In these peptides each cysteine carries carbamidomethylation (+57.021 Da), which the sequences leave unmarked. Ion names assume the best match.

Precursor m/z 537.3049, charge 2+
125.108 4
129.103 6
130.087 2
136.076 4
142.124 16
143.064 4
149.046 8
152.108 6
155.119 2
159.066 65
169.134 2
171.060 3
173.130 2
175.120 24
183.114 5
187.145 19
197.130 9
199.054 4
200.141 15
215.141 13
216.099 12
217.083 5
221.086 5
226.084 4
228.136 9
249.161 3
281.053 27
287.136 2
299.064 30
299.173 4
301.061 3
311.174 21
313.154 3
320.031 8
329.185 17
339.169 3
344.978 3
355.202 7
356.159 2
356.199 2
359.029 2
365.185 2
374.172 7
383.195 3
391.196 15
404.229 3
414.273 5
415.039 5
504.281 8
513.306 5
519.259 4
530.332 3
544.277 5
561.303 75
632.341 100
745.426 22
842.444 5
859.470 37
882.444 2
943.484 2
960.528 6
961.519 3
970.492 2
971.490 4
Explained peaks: 175.120 (y1), 391.196 (y3), 504.281 (y4), 561.303 (y5), 632.341 (y6), 745.426 (y7), 859.470 (y8), 215.141 (b2), 329.185 (b3), 513.306 (b5), 287.136 (y2-17), 374.172 (y3-17), 544.277 (y5-17), 842.444 (y8-17), 943.484 (y9-17), 197.130 (b2-18), 311.174 (b3-18), 187.145 (a2), 200.141 (NL-28 internal), 216.099 (TN internal), 217.083 (SE internal), 228.136 (NL internal), 299.173 (NLA internal), 356.199 (NLAG internal)
Suggested sequence: LTNLAGISER [firm, 99%]
Formula: C45H80N14O16
Calculated monoisotopic mass: 1072.5877 Da
Mass error: +7.0 ppm
Bond coverage: 7 of 9
Organism: Homo sapiens
Neutral mass: 1072.595 Da
Residues whose order the peaks leave open: L1-T2, S8-E9

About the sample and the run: The sample was obtained from Homo sapiens. Ion dissociation was performed by HCD.